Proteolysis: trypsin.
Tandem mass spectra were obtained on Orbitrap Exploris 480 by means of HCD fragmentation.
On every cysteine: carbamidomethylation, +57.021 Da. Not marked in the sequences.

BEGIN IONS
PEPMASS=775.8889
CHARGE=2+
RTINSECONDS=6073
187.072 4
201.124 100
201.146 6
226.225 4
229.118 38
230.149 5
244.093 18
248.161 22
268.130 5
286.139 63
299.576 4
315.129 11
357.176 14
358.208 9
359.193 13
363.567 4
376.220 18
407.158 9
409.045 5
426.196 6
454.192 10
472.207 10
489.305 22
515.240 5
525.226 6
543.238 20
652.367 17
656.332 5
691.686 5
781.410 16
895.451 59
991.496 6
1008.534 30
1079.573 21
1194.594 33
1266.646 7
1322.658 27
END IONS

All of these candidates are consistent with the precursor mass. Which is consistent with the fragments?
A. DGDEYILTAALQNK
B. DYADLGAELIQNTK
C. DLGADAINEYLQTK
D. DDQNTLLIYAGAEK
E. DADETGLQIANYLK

C, which is DLGADAINEYLQTK. Matches (b and y ions) = 0 for A, 1 for B, 16 for C, 0 for D and 1 for E.

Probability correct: 0.99
Fragment assignments: 248.161 y2+, 376.220 y3+, 489.305 y4+, 652.367 y5+, 781.410 y6+, 895.451 y7+, 1008.534 y8+, 1079.573 y9+, 1194.594 y10+, 1322.658 y12+, 229.118 b2+, 286.139 b3+, 357.176 b4+, 472.207 b5+, 543.238 b6+, 656.332 b7+, 230.149 y2-H2O+, 358.208 y3-H2O+, 359.193 y3-NH3+, 268.130 b3-H2O+, 454.192 b5-H2O+, 525.226 b6-H2O+, 201.124 a2+, 187.072 internal-AD, 244.093 internal-NE, 315.129 internal-GADA, 407.158 internal-NEY